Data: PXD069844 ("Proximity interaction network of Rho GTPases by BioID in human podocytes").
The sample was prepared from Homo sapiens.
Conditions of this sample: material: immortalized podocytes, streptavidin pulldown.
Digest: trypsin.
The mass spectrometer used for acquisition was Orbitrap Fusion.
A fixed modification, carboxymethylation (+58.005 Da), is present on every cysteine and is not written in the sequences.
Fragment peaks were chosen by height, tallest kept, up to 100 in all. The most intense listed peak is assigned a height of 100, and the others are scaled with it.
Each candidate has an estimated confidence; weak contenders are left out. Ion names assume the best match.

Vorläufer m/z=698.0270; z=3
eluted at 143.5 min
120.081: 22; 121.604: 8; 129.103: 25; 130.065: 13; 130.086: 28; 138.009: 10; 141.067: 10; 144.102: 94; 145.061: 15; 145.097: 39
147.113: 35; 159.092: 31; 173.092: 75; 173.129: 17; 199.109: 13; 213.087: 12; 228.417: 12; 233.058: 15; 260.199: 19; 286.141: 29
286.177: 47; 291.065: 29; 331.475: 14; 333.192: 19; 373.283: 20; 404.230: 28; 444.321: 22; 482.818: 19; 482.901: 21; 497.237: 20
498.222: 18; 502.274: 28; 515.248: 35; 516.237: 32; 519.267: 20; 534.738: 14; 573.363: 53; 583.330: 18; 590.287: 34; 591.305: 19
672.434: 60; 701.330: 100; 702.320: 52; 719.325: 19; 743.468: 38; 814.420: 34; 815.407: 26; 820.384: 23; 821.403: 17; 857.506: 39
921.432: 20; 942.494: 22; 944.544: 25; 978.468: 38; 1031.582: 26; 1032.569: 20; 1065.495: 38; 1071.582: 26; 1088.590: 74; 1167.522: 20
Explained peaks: 129.103 is y1-H2O; 130.086 is y1-NH3; 145.097 is a2; 147.113 is y1; 173.092 is b2; 260.199 is y2; 286.177 is b3; 373.283 is y3; 444.321 is y4; 573.363 is y5; 583.330 is b6-H2O; 672.434 is y6; 743.468 is y7; 857.506 is y8; 944.544 is y9; 1031.582 is y10; 1071.582 is y11-NH3; 1088.590 is y11
Candidate: TALMLACEIGSSNAVEALIK 99%
Elemental formula: C89H154N22O31S2
Calculated monoisotopic mass: 2091.0592 Da
Cleavages seen: 13 of 19
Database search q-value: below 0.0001
Protein: Ankycorbin (RAI14, Q9P0K7)
Precursor neutral mass: 2091.059 Da
Residues whose order the peaks leave open: T1-A2, M4-I9